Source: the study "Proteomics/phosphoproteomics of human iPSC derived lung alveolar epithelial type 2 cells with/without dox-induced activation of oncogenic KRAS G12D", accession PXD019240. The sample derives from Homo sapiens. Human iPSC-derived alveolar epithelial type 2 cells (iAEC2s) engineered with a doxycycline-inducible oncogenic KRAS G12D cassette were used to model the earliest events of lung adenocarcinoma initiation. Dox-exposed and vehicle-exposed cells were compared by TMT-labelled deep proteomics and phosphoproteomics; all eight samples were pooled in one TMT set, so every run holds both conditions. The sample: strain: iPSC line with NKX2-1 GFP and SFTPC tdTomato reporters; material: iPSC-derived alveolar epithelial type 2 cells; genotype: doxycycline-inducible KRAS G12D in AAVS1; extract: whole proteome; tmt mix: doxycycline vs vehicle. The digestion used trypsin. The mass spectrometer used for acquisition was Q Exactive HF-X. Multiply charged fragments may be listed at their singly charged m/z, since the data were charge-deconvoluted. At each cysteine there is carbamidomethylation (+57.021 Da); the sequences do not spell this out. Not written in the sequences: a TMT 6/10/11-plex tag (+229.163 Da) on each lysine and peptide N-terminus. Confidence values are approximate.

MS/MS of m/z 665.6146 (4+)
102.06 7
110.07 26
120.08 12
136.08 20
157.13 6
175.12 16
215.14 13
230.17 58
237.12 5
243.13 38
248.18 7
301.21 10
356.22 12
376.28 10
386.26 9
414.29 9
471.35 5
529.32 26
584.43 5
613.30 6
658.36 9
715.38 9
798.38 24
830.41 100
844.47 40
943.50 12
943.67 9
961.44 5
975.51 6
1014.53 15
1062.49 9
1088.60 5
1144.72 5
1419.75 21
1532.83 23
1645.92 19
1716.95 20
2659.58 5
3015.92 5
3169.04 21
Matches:
- ALDEGDIALLKTYGQSTYSR, probability 99%
Elemental formula: C112[13C]8H193N27[15N]2O38; Monoisotopic mass: 2658.4270 Da; Error: +0.8 ppm; Explained intensity: 65%; Bond coverage: 15 of 19; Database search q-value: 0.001; Precursor neutral mass: 2658.429 Da; Order not shown by the fragments: G14-Q15, S16-S19
What each peak is:
175.12,y1
613.30,y5
798.38,y7
961.44,y8
1062.49,y9
1419.75,y10
1532.83,y11
1645.92,y12
1716.95,y13
301.21,b1
414.29,b2
529.32,b3
658.36,b4
715.38,b5
830.41,b6
943.50,b7
1014.53,b8
471.35,int LK
584.43,int LLK
102.06,imm E
136.08,imm Y
230.17,tag ion